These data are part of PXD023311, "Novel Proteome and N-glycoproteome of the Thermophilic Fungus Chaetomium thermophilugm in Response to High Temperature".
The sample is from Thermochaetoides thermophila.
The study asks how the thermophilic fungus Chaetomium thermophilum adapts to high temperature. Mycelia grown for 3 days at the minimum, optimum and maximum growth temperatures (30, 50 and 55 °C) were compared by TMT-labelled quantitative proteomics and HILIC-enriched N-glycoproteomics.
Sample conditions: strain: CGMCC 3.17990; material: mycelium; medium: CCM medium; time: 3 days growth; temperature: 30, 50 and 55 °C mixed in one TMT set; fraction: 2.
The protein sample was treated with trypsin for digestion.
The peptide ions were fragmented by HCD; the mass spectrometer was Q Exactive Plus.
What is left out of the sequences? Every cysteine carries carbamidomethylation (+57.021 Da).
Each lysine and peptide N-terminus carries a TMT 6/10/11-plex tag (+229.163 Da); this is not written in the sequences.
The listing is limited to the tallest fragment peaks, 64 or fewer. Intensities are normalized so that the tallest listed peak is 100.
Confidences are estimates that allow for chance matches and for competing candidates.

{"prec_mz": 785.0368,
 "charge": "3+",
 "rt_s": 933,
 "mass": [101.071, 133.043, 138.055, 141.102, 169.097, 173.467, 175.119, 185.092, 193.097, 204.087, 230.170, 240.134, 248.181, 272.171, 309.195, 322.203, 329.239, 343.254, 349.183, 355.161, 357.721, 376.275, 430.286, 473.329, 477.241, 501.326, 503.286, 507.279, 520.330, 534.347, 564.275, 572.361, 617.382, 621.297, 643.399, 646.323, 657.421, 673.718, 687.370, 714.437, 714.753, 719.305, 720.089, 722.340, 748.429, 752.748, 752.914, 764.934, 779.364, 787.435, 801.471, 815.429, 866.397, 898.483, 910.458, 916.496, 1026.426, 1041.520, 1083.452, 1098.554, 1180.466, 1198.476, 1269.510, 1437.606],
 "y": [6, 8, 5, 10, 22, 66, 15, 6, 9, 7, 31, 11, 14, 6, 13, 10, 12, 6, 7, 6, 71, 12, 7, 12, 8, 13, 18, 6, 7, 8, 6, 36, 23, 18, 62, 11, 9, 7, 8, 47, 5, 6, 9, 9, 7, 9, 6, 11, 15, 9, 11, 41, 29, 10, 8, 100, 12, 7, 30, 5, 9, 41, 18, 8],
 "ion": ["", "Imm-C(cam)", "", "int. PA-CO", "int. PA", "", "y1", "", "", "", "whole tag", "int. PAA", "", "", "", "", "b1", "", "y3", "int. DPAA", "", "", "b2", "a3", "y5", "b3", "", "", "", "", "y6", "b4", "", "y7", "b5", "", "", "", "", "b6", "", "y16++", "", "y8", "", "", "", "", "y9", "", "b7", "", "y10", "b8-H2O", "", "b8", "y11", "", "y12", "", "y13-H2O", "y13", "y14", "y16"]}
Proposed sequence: VTAAAASDPAAN(+0.98)GCSGTGSGASSR (prob. 99%)
Modified residues: deamidation on N12
Chemical formula: C89[13C]4H154N29[15N]O39S
Calculated monoisotopic mass: 2352.0815 Da
Precursor mass error: +3.0 ppm
Bond coverage: 20 of 23
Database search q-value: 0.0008
Protein: N-acetyltransferase-like protein (CTHT_0014970, G0S1V5)
Taxon: Chaetomium thermophilum
Observed mass: 2352.089 Da
Order not shown by the fragments: P9-A10, G20-A21